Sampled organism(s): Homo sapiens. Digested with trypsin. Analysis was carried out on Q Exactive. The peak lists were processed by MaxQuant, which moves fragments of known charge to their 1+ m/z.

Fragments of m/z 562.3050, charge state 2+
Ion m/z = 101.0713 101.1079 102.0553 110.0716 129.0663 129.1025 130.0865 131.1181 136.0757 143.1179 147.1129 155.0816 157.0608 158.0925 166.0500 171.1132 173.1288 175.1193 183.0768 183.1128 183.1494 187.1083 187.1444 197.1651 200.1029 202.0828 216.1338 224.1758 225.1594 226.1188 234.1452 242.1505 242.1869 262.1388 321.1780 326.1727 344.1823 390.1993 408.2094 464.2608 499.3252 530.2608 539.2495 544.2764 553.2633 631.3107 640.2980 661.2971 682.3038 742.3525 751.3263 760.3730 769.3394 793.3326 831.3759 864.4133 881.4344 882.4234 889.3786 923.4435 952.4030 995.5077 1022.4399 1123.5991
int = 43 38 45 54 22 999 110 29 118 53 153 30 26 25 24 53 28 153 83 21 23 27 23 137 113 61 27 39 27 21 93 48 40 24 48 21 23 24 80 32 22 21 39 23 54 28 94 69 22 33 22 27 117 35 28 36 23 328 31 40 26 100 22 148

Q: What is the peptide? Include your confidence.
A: KIIETMSSSK
Posterior probability: 99%
Alternative assignments: nothing close

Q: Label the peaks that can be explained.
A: a1 at 101.1079, Imm-E at 102.0553, y1-H2O at 129.1025, y1-NH3 at 130.0865, y1 at 147.1129, y2-H2O at 216.1338, b2-H2O at 224.1758, b2-NH3 at 225.1594, y2 at 234.1452, b2 at 242.1869, y3 at 321.1780, int IET-H2O at 326.1727, int IET at 344.1823, y4-H2O at 390.1993, y4 at 408.2094, y5 at 539.2495, y6 at 640.2980, y7-H2O at 751.3263, y7 at 769.3394, y8-H2O at 864.4133, y8 at 882.4234, y9 at 995.5077, p at 1123.5991

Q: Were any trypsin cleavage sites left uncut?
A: The peptide has 1, after K1.